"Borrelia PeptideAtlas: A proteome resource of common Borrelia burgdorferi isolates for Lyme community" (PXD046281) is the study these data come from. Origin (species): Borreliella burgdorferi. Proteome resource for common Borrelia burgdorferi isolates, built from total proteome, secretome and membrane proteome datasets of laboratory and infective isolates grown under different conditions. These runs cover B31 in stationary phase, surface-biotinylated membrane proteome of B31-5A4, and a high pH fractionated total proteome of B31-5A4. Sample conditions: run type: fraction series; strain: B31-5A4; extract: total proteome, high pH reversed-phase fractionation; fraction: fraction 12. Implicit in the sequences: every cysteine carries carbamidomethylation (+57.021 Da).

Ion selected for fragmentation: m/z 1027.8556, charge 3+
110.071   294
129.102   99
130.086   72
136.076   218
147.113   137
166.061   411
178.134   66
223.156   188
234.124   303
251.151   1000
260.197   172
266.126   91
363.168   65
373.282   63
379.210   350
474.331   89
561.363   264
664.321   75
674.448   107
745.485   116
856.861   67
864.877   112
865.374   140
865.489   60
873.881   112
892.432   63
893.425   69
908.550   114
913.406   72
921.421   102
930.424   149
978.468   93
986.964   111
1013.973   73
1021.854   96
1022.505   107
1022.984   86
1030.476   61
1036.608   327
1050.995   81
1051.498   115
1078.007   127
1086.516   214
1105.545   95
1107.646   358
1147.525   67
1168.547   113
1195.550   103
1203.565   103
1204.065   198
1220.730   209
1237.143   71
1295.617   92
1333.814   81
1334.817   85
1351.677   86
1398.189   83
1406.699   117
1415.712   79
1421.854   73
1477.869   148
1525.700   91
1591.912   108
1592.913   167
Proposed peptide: no reliable match
Measured neutral mass: 3080.545 Da